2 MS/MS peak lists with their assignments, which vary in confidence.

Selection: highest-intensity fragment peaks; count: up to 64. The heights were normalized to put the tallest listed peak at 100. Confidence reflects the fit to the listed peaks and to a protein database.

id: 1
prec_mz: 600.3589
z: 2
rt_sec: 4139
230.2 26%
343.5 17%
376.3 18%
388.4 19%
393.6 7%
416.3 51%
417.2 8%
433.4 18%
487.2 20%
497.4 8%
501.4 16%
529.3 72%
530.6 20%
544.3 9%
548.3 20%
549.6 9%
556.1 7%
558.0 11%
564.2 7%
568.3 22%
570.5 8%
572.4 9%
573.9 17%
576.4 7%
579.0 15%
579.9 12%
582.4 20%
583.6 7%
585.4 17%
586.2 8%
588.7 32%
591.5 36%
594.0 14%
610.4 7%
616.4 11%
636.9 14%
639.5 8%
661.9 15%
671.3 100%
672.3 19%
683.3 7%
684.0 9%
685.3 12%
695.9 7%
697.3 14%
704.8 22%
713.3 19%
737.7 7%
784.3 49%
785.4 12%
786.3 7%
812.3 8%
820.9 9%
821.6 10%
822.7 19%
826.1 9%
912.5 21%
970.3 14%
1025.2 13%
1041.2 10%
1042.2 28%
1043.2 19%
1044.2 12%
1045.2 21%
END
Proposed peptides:
1. [+229.1629]-WIPASQLR	0.75
2. something unlisted	0.25
Explained peaks: {"416.3": "y3 or b1", "501.4": "a2", "529.3": "b2", "591.5": "precursor-H2O^2", "671.3": "y6", "672.3": "y6 M+1", "697.3": "b4", "784.3": "y7 or b5", "912.5": "b6"}

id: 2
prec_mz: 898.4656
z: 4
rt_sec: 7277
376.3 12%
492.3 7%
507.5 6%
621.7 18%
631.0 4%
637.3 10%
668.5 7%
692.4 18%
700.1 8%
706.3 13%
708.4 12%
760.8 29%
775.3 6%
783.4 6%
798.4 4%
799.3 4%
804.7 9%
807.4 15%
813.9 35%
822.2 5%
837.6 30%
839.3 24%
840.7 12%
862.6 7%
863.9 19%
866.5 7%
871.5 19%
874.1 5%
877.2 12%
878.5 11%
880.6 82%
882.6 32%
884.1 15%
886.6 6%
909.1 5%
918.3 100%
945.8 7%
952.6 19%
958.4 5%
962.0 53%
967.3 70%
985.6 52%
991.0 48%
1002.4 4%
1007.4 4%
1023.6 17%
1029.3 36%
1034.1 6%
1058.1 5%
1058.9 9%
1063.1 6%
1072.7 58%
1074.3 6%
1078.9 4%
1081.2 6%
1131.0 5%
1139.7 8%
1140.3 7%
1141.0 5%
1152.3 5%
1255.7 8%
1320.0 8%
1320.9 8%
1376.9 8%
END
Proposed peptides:
1. [+229.1629]-FDGRPTK[+229.1629]PPPNSYSLYC[+57.0215]AELM[+15.9949]ANMK[+229.1629]	0.80
2. [+229.1629]-FDGRPTK[+229.1629]PPPNSYSLYC[+57.0215]AELMANM[+15.9949]K[+229.1629]	0.15
Positional isomers that this scan does not fully resolve.
Protein: Nucleolar transcription factor 1 (UBTF, P17480)
Taxon: Homo sapiens
Explained peaks (top candidate): {"376.3": "y1", "492.3": "b2", "507.5": "y2", "631.0": "b7^2", "692.4": "y4", "706.3": "b15^3", "760.8": "b16^3", "813.9": "b17^3", "837.6": "b18^3", "839.3": "y5", "877.2": "b12^2", "880.6": "b19^3", "918.3": "b20^3", "952.6": "y6", "967.3": "b21^3", "991.0": "b22^3", "1029.3": "b23^3", "1058.9": "b15^2", "1072.7": "b24^3 or y24^3", "1140.3": "b16^2", "1255.7": "b18^2", "1320.0": "b19^2", "1376.9": "b20^2"}

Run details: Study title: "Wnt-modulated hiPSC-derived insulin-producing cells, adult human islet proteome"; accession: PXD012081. The sample is from Homo sapiens. Recorded for this sample: run type: fraction series; material: hiPSC-derived pancreatic endocrine cells and adult pancreatic islets (mixed in TMT pool); extract: basic pH reversed-phase peptide fraction. Cleavage enzyme: trypsin. Data were collected with CID fragmentation on Orbitrap Fusion. The fragment scans are low resolution (about ±0.5 m/z).